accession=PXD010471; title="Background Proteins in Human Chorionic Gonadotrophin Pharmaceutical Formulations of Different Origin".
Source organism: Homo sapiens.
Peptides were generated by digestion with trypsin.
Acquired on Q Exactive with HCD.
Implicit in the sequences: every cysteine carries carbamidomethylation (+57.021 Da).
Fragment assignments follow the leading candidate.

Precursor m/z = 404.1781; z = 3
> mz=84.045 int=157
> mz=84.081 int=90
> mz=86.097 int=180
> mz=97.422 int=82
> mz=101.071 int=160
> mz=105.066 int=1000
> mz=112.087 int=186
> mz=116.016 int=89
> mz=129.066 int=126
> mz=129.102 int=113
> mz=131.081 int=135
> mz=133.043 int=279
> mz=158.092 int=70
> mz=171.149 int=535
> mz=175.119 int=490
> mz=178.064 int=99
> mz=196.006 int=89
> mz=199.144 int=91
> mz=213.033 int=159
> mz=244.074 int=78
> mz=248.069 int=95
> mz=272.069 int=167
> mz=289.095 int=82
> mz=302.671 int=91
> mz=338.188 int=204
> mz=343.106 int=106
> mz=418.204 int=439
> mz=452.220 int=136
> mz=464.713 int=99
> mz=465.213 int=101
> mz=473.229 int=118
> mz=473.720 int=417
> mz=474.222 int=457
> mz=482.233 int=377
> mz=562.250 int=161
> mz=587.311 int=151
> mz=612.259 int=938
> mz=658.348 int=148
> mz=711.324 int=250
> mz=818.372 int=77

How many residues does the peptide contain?
9 residues.

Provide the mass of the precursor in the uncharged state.
Neutral mass: 1209.512 Da; formula: (m/z − 1.00728) × 3.

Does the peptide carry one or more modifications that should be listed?
Negative.

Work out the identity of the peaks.
mz,ion
175.119,y1 +R
302.671,y4++ +LCR
338.188,y5++ +A
418.204,y6++ +C
482.233,y7++ +Q
562.250,y8++ +C
248.069,b2 +SC
158.092,y1-NH3
474.222,y3-NH3
587.311,y4-NH3
658.348,y5-NH3
818.372,y6-NH3
473.720,y7-NH3++
84.045,imm Q-NH3
86.097,imm L/I
101.071,imm Q
112.087,imm R-NH3
133.043,imm C(cam)

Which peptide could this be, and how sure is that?
SCQCALCRR
Confidence: 0.99

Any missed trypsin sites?
Uncut after R8; total 1.

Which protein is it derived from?
Choriogonadotropin subunit beta variant 1 (CGB1, A6NKQ9), residues 137 to 145; it is shared, with other genes numbering 3.

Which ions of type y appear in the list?
y1, y4, y5, y6, y7 and y8.

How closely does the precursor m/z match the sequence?
From the calculated m/z, 404.1794, an error of -3.3 ppm follows.